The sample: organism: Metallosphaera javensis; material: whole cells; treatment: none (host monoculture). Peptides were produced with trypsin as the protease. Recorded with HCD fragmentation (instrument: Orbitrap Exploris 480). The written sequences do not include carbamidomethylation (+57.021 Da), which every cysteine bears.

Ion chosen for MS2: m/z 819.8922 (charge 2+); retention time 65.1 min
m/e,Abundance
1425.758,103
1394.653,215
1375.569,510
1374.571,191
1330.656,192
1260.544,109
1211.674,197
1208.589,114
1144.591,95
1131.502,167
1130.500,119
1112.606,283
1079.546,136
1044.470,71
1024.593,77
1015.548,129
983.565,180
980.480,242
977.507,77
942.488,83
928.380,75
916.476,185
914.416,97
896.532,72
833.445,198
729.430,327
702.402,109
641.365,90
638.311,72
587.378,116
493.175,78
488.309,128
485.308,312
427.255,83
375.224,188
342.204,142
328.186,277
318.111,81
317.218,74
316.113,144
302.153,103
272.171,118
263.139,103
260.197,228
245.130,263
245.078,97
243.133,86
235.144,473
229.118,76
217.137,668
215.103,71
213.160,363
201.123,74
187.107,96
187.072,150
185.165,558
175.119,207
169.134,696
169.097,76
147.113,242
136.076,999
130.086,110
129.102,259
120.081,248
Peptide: LMGEEVM[+15.9949]MDVIDLK
Match confidence: 0.98
Backbone bonds with an ion: 12 of 13
Interpreted peaks: 217.137 -> a2, 328.186 -> internal-DVI, 245.130 -> b2, 129.102 -> y1-18, 980.480 -> y8, 147.113 -> y1, 260.197 -> y2, 1394.653 -> y12, 833.445 -> y7, 1330.656 -> y12-64, 375.224 -> y3, 916.476 -> y8-64, 316.113 -> internal-GEE, 342.204 -> internal-IDL, 1079.546 -> y9, 1015.548 -> y9-64, 488.309 -> y4, 587.378 -> y5, 1208.589 -> y10, 130.086 -> y1-17, 702.402 -> y6, 302.153 -> b3, 1144.591 -> y10-64, 318.111 -> internal-MGE, 493.175 -> internal-VM[+15.9949]MD